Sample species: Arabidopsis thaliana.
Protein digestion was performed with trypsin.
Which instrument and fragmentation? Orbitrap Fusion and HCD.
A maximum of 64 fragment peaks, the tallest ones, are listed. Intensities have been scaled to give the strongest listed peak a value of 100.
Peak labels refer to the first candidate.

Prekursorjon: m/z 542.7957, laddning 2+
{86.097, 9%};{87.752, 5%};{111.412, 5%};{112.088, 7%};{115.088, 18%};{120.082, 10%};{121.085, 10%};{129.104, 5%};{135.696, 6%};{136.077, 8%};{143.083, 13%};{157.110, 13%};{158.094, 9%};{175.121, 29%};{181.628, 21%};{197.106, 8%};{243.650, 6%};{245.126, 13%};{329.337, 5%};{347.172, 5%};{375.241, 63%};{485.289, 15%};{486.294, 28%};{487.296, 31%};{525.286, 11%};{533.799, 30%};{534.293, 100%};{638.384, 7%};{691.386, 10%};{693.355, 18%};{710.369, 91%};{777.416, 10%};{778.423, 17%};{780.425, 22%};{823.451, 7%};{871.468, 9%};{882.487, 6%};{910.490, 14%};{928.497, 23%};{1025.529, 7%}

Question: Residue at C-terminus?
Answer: R, that is, arginine.

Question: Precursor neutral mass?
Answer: Computed: 1083.577 Da. Method: (m/z − 1.00728) × 2.

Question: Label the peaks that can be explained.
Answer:
175.121  y1 +R
375.241  y3 +LS
871.468  y8
928.497  y9 +G
710.369  b7
823.451  b8 +L
910.490  b9 +S
157.110  y1-18
158.094  y1-17
245.126  y2-17
197.106  b2-17
347.172  b7-17^2
882.487  a9
533.799  p-18^2
534.293  p-17^2
86.097  imm L/I
112.088  imm R-17

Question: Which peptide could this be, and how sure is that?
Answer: RGPNGLDLSR (confidence 0.99)